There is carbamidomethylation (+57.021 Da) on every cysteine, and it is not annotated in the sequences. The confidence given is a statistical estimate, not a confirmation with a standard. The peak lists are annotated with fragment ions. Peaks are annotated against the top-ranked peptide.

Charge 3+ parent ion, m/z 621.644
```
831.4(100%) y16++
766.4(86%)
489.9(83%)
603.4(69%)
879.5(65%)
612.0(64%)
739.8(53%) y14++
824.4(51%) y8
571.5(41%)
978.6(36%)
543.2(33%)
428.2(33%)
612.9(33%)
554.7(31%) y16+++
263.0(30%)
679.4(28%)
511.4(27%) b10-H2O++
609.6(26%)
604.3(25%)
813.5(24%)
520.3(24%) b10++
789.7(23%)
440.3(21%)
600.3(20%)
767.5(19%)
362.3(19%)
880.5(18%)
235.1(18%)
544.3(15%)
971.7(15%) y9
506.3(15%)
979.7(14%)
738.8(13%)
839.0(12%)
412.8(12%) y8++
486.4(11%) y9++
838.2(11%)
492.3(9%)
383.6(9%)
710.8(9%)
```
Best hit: SNPSHIGAQM(ox)PGSVTEVK(+8) 65%; anything else 35%

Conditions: Sample origin: Staphylococcus aureus subsp. aureus str. Newman. Recorded for this sample: strain: Newman; material: cells; medium: chemically defined medium without methionine; treatment: methionine addition after methionine deprivation; dose: 10 mM methionine. Cleavage enzyme: trypsin. Expect fragment mass errors of up to 0.5 m/z.